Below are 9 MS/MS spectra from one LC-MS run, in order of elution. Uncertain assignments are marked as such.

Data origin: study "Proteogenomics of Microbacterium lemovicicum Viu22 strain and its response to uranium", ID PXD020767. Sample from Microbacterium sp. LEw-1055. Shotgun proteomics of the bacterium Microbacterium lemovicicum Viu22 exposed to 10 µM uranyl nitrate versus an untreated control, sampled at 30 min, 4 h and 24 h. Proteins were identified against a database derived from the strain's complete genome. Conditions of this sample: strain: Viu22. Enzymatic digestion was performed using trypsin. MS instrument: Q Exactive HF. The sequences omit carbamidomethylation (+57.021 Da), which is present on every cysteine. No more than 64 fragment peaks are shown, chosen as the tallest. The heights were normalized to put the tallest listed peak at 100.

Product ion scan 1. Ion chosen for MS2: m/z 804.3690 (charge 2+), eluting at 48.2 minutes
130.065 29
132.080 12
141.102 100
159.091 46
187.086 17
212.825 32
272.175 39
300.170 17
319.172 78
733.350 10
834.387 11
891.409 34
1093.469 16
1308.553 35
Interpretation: LWTNSDGTEVADGSR - fairly high
PTMs: none
Labelled peaks: 319.17 (y3), 733.35 (y7), 834.39 (y8), 891.41 (y9), 1093.47 (y11), 1308.55 (y13), 300.17 (b2), 272.18 (a2), 159.09 (imm(W))

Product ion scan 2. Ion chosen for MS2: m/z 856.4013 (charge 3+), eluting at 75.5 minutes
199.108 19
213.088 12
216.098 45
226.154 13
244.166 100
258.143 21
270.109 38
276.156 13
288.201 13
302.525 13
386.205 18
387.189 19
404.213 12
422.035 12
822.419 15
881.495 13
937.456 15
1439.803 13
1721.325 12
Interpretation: SQNSSTSAVPTPDGPGFDAYAIQEK - low
Labelled peaks: 276.16 (y2), 404.21 (y3), 937.46 (y8), 216.10 (b2), 258.14 (y2-18), 386.21 (y3-18), 387.19 (y3-17), 270.11 (int(PDG))

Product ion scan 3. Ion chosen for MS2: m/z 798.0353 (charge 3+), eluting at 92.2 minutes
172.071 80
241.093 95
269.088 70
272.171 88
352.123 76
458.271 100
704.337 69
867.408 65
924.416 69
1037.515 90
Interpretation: GNGGEVDLFHAEEIGYMDVSPR - fairly high
PTMs: none
Labelled peaks: 272.17 (y2), 458.27 (y4), 704.34 (y6), 867.41 (y7), 924.42 (y8), 1037.52 (y9), 172.07 (b2), 269.09 (b4-17)

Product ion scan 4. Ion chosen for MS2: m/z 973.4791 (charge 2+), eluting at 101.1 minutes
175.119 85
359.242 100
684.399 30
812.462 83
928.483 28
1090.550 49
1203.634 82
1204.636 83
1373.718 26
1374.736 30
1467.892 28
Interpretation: VGDDDAGILYDQPLDALR - fairly high
PTMs: none
Labelled peaks: 175.12 (y1), 359.24 (y3), 684.40 (y6), 812.46 (y7), 1090.55 (y9), 1203.63 (y10), 1373.72 (y12), 1204.64 (y10 iso1)

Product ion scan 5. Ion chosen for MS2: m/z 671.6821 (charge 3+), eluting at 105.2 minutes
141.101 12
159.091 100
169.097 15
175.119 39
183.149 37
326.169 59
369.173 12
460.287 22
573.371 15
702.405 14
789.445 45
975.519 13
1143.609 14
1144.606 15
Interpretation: SAPIDPTSTPAWSELTALR - fairly high
PTMs: none
Labelled peaks: 175.12 (y1), 460.29 (y4), 573.37 (y5), 789.45 (y7), 975.52 (y8), 1143.61 (y10), 141.10 (int(AP-28)), 169.10 (int(AP)), 326.17 (int(PID)), 159.09 (imm(W)), 1144.61 (y10 iso1)

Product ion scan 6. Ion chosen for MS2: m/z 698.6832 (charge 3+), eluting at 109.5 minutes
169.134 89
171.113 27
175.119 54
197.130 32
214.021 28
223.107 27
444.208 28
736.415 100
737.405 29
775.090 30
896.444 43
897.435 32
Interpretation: AVDASGIVENEICPVFFAR - fairly high
PTMs: only the fixed ones
Labelled peaks: 175.12 (y1), 736.42 (y6), 896.44 (y7), 171.11 (b2), 444.21 (b5), 169.13 (int(PV-28)), 197.13 (int(PV))

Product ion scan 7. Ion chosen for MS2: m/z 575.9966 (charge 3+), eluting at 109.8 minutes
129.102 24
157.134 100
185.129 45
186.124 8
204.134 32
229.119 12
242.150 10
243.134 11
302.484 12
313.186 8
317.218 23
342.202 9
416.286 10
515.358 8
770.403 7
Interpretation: ALAGLDTQQALEVVLGK - fairly high
PTMs: none
Labelled peaks: 204.13 (y2), 317.22 (y3), 416.29 (y4), 515.36 (y5), 185.13 (b2), 313.19 (b4), 770.40 (b8), 129.10 (y1-18), 186.12 (y2-18), 157.13 (a2), 229.12 (int(LD)), 242.15 (int(LAG)), 243.13 (int(LE)), 342.20 (int(LEV))

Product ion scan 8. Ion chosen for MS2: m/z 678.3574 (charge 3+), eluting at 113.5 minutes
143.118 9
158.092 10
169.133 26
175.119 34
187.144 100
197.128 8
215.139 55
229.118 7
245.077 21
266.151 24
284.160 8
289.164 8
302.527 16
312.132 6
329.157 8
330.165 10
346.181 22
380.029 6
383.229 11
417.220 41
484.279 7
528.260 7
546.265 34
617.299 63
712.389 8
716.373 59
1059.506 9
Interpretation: TLYPVSVTIDEVVAEAGNR - high
PTMs: none
Labelled peaks: 175.12 (y1), 289.16 (y2), 346.18 (y3), 417.22 (y4), 546.27 (y5), 617.30 (y6), 716.37 (y7), 1059.51 (y10), 215.14 (b2), 158.09 (y1-17), 329.16 (y3-17), 197.13 (b2-18), 187.14 (a2), 229.12 (int(ID)), 245.08 (int(DE)), 266.15 (int(PVS-18)), 284.16 (int(PVS)), 330.17 (int(TID)), 383.23 (int(PVSV)), 484.28 (int(PVSVT))

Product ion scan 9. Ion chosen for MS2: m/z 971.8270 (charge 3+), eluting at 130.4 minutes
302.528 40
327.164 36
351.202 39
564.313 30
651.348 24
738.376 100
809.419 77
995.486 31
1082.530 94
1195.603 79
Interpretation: STFNNTIVSITDPTGAVISWASSGGVGFK - fairly high
PTMs: none
Labelled peaks: 351.20 (y3), 564.31 (y6), 651.35 (y7), 738.38 (y8), 809.42 (y9), 995.49 (y10), 1082.53 (y11), 1195.60 (y12), 327.16 (int(PTGA))